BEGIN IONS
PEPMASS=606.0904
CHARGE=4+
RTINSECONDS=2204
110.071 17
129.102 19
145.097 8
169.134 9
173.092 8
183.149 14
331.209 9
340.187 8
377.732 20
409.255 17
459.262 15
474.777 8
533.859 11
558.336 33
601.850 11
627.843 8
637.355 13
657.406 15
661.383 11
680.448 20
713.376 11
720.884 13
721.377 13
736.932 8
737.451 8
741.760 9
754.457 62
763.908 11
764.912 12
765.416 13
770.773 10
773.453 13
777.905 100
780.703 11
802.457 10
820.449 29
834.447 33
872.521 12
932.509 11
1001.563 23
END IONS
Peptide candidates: {"LGAEIRREIESWNLPVVQGVR": "90%"}
Modifications: none; Calculated mass: 2420.3288 Da; Precursor mass error: +1.5 ppm; Bonds covered: 7 of 20; Organism: Akkermansia muciniphila; Order not fixed by the main ion series: L1-S11, V17-Q18, G19-R21
Peak identities: 331.209 is y3; 377.732 is y7 2+; 558.336 is y5; 627.843 is b11 2+; 657.406 is y6; 720.884 is b12 2+; 754.457 is y7; 777.905 is b13 2+; 834.447 is b14 2+; 932.509 is b16 2+

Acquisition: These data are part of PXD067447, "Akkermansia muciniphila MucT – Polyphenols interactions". The sample was taken from Akkermansia muciniphila ATCC BAA-835. The sample: strain: MucT (ATCC BAA-835); material: cells; medium: basal medium; treatment: vehicle control; time: 21 h. Digestion was done with trypsin. Fragmentation: HCD; instrument: Orbitrap Exploris 480.